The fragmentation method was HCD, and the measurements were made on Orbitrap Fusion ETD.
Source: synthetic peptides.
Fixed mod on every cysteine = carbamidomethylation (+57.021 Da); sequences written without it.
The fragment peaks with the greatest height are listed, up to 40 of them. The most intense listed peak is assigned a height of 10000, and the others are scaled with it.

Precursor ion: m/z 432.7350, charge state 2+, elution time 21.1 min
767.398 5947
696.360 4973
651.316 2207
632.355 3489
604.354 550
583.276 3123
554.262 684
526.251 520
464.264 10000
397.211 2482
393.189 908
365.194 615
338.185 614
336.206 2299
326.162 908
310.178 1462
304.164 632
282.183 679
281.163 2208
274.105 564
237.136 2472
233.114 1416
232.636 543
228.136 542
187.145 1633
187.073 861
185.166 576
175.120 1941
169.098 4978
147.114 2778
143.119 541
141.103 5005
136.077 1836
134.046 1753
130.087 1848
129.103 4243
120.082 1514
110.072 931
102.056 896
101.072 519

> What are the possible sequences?
VHVQPAVD
Confidence in the match: 99%

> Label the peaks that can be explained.
Q immonium 101.072 | H immonium 110.072 | y(1) 134.046 | b(4)²⁺ 232.636 | y(2) 233.114 | b(2) 237.136 | b(5)²⁺ 281.163 | b(3) 336.206 | int. HVQ 365.194 | b(4) 464.264 | a(6) 604.354 | b(6) 632.355

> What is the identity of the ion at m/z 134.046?
At m/z 134.046 the ion is y(1), which denotes the last residue (D), charge 1+.

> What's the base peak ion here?
m/z 464.264 is labelled b(4), which refers to the first 4 residues (VHVQ), charge 1+.